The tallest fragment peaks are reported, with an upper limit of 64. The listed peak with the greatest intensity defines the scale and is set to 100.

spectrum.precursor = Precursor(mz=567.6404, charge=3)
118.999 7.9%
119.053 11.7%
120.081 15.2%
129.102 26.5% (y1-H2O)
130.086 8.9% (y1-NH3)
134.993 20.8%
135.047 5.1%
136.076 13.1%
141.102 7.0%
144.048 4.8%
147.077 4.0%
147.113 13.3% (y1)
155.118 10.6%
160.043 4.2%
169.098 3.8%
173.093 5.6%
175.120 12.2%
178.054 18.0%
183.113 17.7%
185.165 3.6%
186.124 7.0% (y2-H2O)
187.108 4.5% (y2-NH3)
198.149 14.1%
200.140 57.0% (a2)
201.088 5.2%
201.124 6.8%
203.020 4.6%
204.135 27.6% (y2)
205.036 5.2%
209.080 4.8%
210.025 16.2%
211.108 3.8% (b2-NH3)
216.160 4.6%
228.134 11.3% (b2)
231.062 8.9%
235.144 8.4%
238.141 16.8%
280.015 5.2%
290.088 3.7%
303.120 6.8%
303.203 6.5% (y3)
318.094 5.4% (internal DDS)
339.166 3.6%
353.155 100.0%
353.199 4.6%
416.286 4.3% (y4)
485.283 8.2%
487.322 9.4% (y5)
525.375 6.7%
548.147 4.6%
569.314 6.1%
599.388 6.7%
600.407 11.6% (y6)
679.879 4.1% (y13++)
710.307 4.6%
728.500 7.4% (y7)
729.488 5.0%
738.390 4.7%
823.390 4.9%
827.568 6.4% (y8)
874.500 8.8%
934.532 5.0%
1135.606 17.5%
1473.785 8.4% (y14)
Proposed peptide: NLDDSDDVVKIALVGK
Estimated confidence: 0.99
Calculated monoisotopic mass: 1699.8992 Da; Share of listed intensity explained: 32%; Backbone bonds with an ion: 10 of 15; Taxon: Saccharomyces cerevisiae

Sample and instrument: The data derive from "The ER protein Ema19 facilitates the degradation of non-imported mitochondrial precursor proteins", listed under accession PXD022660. The study covers Chlamydomonas reinhardtii and Saccharomyces cerevisiae. Sample conditions: material: cell lysate; medium: full medium with 2% glucose; extract: GFP-Trap co-immunoprecipitation, on-bead tryptic digest. For digestion, trypsin was used. Data acquired on Q Exactive HF. Note that fragments of known charge are reported as if singly charged.